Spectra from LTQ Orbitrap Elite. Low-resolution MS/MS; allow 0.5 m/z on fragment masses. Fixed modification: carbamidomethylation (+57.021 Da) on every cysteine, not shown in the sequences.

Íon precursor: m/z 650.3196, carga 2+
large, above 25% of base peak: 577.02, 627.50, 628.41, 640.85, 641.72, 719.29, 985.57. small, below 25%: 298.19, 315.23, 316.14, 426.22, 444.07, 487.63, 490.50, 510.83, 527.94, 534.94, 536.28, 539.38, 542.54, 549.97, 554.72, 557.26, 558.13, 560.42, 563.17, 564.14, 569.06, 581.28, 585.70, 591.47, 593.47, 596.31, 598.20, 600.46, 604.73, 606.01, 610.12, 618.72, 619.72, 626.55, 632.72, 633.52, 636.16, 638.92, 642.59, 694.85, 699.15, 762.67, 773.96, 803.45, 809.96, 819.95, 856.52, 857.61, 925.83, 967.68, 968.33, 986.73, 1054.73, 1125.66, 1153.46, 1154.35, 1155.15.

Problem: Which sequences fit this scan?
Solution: WKEHGCQQVK - near certain, 99%

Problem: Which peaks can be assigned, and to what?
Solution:
641.72: parent-H2O++
985.57: y8
719.29: y6
856.52: y7
298.19: b2-NH3
444.07: b3
1153.46: b9
581.28: b4
557.26: y9++
857.61: y7 isotope
986.73: y8 isotope
527.94: b8++
564.14: b4-NH3
315.23: b2
968.33: y8-NH3
426.22: b3-H2O
1154.35: b9 isotope
563.17: b4-H2O

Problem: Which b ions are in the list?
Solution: b2, b3, b4, b8 and b9.